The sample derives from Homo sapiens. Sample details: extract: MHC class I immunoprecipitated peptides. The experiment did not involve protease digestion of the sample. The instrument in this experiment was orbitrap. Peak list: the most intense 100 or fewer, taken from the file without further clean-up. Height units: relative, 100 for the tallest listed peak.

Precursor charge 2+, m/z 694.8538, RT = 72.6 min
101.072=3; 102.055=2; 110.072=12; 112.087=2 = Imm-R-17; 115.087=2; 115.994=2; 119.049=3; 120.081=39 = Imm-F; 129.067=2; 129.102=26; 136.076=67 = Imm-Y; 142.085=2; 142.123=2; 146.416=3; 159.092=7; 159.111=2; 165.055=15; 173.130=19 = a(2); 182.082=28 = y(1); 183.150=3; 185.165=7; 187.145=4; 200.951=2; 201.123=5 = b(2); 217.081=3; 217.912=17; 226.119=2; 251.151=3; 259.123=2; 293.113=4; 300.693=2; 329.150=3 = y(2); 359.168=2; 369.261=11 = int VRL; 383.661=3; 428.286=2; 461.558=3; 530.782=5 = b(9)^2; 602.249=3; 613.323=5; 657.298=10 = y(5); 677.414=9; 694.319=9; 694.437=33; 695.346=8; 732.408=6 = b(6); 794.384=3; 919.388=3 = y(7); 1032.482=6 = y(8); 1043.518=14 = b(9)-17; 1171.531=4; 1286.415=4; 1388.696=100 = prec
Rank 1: TVRLFDRGDFY, probability 99%
PTMs: none; Chemical formula: C64H93N17O18; Monoisotopic mass: 1387.6884 Da; Mass error: +3.3 ppm; Taxon: Homo sapiens; Residues the ladder does not order: T1-V2, F5-D6, R7-D9